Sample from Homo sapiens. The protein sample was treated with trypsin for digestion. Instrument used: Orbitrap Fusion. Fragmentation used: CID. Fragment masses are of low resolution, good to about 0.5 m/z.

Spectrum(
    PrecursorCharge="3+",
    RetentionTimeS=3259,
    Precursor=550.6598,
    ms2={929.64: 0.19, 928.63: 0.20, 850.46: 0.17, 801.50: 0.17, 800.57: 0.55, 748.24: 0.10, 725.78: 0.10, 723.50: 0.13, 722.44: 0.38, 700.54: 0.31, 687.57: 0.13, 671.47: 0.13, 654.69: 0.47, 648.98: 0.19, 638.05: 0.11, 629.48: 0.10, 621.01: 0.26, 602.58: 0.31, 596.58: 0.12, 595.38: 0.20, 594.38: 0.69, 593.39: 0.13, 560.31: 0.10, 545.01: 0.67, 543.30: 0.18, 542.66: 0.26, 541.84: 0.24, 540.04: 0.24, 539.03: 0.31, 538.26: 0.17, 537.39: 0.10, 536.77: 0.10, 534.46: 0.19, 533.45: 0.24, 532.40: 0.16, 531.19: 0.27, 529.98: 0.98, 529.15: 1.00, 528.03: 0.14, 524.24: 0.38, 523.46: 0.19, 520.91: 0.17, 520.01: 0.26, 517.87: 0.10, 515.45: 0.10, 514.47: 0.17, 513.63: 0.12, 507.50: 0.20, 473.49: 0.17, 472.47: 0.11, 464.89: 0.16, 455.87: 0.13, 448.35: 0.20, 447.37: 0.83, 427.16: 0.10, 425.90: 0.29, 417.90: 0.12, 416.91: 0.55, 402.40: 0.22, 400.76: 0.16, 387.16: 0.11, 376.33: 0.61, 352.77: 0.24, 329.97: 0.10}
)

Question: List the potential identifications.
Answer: ISK(tmt)LEQQM(ox)AK(tmt) (confident)

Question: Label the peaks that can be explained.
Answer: 529.15 (b7++), 447.37 (y2), 594.38 (y3), 545.01 (precursor-H2O+++), 376.33 (y1), 800.57 (b5), 722.44 (y4), 602.58 (b8++), 425.90 (y5++), 448.35 (y2 M+1), 928.63 (b6), 595.38 (y3 M+1), 801.50 (b5 M+1), 850.46 (y5), 400.76 (b5++), 464.89 (b6++), 671.47 (b4), 723.50 (y4 M+1), 638.05 (b9++)

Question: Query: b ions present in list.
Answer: b4, b5, b6, b7, b8 and b9.